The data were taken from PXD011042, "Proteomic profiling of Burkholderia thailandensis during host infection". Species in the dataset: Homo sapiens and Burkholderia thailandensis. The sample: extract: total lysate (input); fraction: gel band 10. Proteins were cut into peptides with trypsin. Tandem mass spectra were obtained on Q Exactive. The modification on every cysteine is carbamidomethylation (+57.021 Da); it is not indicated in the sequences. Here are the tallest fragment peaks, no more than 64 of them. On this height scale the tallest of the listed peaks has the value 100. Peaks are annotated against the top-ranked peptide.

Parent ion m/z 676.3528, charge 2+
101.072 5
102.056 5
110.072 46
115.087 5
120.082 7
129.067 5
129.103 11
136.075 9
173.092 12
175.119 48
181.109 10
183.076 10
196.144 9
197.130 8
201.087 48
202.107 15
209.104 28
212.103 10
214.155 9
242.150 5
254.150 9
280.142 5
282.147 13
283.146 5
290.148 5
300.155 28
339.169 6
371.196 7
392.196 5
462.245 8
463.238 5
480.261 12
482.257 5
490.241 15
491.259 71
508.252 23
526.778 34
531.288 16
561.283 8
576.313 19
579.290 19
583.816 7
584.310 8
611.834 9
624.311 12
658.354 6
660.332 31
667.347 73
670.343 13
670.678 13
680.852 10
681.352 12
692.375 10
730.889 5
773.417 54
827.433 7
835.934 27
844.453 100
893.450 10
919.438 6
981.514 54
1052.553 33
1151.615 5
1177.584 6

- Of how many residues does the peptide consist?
  Residue count: 12.

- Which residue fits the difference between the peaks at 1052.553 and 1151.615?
  It works out to 99.062, which fits valine (V) (residue mass 99.068).

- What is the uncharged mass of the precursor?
  The calculation (m/z − 1.00728) × 2 returns 1350.691 Da.

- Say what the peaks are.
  {"y1": 175.119, "y2": 290.148, "y4": 531.288, "y5": 660.332, "y6": 773.417, "y7": 844.453, "y8": 981.514, "y8 2+": 491.259, "y9": 1052.553, "y9 2+": 526.778, "y10": 1151.615, "y10 2+": 576.313, "y11 2+": 611.834, "b2": 201.087, "b3": 300.155, "b4": 371.196, "b5": 508.252, "b6": 579.290, "b7": 692.375, "b11": 1177.584, "y7-NH3": 827.433, "y8-H2O 2+": 482.257, "b2-H2O": 183.076, "b3-H2O": 282.147, "b5-H2O": 490.241, "b6-H2O": 561.283, "a1": 102.056, "a2": 173.092, "prec-H2O 2+": 667.347, "internal-AH-CO": 181.109, "internal-AH": 209.104, "internal-QL-CO": 214.155, "internal-QL": 242.150, "internal-AHA": 280.142, "imm. Q": 101.072, "imm. H": 110.072}

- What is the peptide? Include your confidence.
  EAVAHAIEQLDR (almost certain)